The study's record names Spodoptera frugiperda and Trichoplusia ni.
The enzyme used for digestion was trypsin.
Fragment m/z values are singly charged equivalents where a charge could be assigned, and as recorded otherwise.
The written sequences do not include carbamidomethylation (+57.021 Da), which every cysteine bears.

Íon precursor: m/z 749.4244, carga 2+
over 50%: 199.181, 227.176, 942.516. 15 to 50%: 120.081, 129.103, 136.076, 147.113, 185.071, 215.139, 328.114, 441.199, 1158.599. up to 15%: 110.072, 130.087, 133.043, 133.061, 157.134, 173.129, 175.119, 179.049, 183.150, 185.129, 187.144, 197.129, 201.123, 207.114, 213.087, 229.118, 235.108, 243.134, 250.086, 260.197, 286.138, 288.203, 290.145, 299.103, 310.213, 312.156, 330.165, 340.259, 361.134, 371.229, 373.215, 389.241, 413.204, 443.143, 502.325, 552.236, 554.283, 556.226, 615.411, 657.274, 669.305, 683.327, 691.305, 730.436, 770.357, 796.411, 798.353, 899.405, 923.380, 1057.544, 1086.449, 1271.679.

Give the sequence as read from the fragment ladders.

The precursor appears at m/z 749.4244 with charge 2+; its neutral mass is 1496.834 Da.

From the C-terminus, the y series, with water plus one proton (19.018) as its origin:
y1 147.113: +128.095 = K
y2 260.197: +113.084 = L/I
y3 389.241: +129.044 = E
y4 502.325: +113.084 = L/I
y5 615.411: +113.086 = L/I
y6 730.436: +115.025 = D
y8 942.516: +212.080 = a gap (could be D + P, in either order)
y9 1057.544: +115.028 = D
y10 1158.599: +101.055 = T
y11 1271.679: +113.080 = L/I
End of the y ladder to MH+: 226.16 = tentatively L/I + L/I

b series | from N-terminus | start H+ (1.007):
b2 227.176: +226.169 = tentatively L/I + L/I
b3 340.259: +113.083 = L/I

Combined: <226.169>LTD<212.080>DLLELK. These steps give only the mass of each gap. Leu and Ile weigh the same, so both are written L.

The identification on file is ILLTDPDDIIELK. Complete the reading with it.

Gap 226.169 -> IL (226.168)
Gap 212.080 -> PD (212.080)
Peptide mass: 1496.834 Da (calculated).

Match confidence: 0.99
Marked peaks: y1 (147.113), y2 (260.197), y3 (389.241), y4 (502.325), y5 (615.411), y6 (730.436), y8 (942.516), y9 (1057.544), y10 (1158.599), y11 (1271.679), b2 (227.176), b3 (340.259), y1-H2O (129.103), y1-NH3 (130.087), y3-H2O (371.229), a2 (199.181), int LT-CO (187.144), int LT-H2O (197.129), int DI-CO (201.123), int DP (213.087), int LT (215.139), int DI (229.118), int IE (243.134), int LTD-H2O (312.156), int DPD (328.114), int LTD (330.165), int PDDI (441.199), int DPDD (443.143), int PDDII (554.283), int PDDIIE (683.327)